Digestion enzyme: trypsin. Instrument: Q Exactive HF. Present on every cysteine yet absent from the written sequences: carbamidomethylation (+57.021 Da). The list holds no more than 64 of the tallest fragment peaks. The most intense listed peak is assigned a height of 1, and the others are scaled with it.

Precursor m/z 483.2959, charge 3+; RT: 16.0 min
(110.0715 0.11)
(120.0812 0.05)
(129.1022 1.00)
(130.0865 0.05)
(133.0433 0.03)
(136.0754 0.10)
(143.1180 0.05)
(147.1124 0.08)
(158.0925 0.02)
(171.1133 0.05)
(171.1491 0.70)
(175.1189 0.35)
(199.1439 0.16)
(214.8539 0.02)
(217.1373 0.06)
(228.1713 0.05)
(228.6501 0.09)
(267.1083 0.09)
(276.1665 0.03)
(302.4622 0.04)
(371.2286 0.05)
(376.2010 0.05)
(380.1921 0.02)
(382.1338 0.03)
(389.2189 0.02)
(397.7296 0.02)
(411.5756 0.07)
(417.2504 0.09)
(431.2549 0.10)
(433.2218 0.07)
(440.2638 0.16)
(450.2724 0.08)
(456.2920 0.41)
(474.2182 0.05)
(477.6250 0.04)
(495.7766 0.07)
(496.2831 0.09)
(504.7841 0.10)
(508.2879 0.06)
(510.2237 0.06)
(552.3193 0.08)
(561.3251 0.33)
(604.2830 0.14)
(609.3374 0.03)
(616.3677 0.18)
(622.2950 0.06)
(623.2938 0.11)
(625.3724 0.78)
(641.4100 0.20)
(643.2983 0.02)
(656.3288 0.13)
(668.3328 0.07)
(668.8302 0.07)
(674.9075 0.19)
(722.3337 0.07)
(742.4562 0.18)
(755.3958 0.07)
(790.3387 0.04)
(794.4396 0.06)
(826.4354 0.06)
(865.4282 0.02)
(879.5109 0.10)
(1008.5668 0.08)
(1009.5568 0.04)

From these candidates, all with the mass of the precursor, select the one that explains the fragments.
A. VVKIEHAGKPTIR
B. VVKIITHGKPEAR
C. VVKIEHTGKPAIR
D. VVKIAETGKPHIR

C, VVKIEHTGKPAIR.

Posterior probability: 0.99
Annotated peaks: 110.0715 -> immonium H | 158.0925 -> y1-NH3+ | 171.1491 -> a2+ | 175.1189 -> y1+ | 199.1439 -> b2+ | 228.1713 -> internal-VK | 228.6501 -> y4++ | 267.1083 -> internal-EH | 371.2286 -> internal-KIE | 380.1921 -> internal-IEH | 417.2504 -> y11+++ | 431.2549 -> y8-H2O++ | 440.2638 -> y8++ | 450.2724 -> y12+++ | 456.2920 -> y4+ | 477.6250 -> precursor-NH3+++ | 495.7766 -> y9-H2O++ | 496.2831 -> y9-H2O++ isotope | 504.7841 -> y9++ | 508.2879 -> internal-KIEH | 552.3193 -> y10-H2O++ | 561.3251 -> y10++ | 616.3677 -> y11-H2O++ | 625.3724 -> y11++ | 641.4100 -> y6+ | 674.9075 -> y12++ | 742.4562 -> y7+ | 879.5109 -> y8+ | 1008.5668 -> y9+